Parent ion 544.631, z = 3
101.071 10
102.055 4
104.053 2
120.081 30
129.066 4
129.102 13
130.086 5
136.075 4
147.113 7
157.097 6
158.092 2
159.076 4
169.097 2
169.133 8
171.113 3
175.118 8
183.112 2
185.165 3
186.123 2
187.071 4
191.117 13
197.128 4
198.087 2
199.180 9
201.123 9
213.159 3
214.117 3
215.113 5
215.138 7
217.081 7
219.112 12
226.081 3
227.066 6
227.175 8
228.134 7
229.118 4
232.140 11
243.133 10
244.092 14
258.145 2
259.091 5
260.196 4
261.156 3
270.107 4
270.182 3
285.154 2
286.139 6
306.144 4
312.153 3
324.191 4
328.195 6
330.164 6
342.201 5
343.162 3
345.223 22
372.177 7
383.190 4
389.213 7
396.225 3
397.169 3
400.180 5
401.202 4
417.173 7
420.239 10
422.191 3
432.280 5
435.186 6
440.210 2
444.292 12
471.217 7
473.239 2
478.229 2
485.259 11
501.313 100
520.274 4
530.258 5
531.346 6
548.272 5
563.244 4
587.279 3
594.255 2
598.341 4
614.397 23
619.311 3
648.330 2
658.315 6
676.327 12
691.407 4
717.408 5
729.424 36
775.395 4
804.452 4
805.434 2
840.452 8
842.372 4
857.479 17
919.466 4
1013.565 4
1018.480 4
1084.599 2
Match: FASEIAGVQDLGVLGR
Probability correct: 0.99
Calculated mass: 1630.8679 Da
From protein: NADH dehydrogenase [ubiquinone] iron-sulfur protein 1, mitochondrial (AXG93_2423s1290, A0A176VNQ2)
Species: Marchantia polymorpha
Order not shown by the fragments: F1-A2
Interpreted peaks: 501.313 is y5; 729.424 is y7; 120.081 is imm(F); 614.397 is y6; 345.223 is y3; 857.479 is y8; 244.092 is internal QD; 191.117 is a2; 129.102 is internal GV-28; 676.327 is b7; 219.112 is b2; 444.292 is y4; 232.140 is y2; 101.071 is imm(Q); 420.239 is y8-18(2+); 243.133 is internal EI; 201.123 is internal DL-28; 175.118 is y1; 840.452 is y8-17; 215.138 is internal EI-28; 217.081 is internal SE; 417.173 is b4-18; 228.134 is internal VQ; 435.186 is b4; 286.139 is internal DLG; 658.315 is b7-18; 328.195 is y3-17; 330.164 is internal SEI; 157.097 is internal GV; 400.180 is internal GVQD; 530.258 is b5-18; 548.272 is b5; 215.113 is y2-17; 102.055 is imm(E); 775.395 is b8; 229.118 is internal DL; 1013.565 is y10; 520.274 is a5; 159.076 is internal AS; 1018.480 is b10; 401.202 is internal ASEI; 306.144 is b3; 129.066 is internal AG; 312.153 is internal SEI-18; 185.165 is internal VL-28; 270.182 is internal LGV; 619.311 is b6; 171.113 is internal LG; 343.162 is internal VQD; 213.159 is internal VL; 285.154 is internal GVQ; 1084.599 is y11; 158.092 is y1-17; 648.330 is a7

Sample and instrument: In terms of species, the sample is from Marchantia polymorpha. Recorded for this sample: run type: fraction series; material: thallus with rhizoids; pooled conditions: Tak-1, Tak-2, Mpfer-1, Mpmri-1; extract: strong cation exchange fractionation; fraction: SCX fraction 7. The proteins had been digested by trypsin. The measurements used Q Exactive Plus as the mass spectrometer and HCD for fragmentation.